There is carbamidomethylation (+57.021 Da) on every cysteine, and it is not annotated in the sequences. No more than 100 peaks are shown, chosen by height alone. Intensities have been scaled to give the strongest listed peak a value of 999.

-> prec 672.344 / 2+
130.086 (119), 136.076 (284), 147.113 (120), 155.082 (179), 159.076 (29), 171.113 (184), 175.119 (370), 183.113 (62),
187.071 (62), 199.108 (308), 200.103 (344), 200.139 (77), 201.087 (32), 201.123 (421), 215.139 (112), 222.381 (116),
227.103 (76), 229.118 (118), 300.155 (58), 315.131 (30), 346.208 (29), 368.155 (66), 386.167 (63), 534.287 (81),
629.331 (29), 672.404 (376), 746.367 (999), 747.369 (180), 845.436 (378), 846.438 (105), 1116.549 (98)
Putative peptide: AGAAN[+0.9840]IVPN[+0.9840]STGAAK
ID confidence: probable
Other possibilities: nothing close
PTMs: deamidation on N5 and deamidation on N9
Observed mass: 1342.673 Da
Order taken from the database: A1-A3, A4-N5, P8-N9, S10-T11, G12-A14
Explained peaks: 746.37: y8 | 201.12: y2-NH3 | 845.44: y9 | 200.10: b3 | 747.37: y8 13C | 147.11: y1 | 130.09: y1-NH3 | 229.12: internal N[+0.9840]I | 846.44: y9 13C | 534.29: y6 | 200.14: y2-H2O | 368.16: b5-H2O | 386.17: b5 | 187.07: internal AN[+0.9840] | 300.16: internal AN[+0.9840]I | 315.13: internal GAAN[+0.9840] | 346.21: y4 | 159.08: internal TG

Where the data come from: The protease used was trypsin. Instrument | Q Exactive.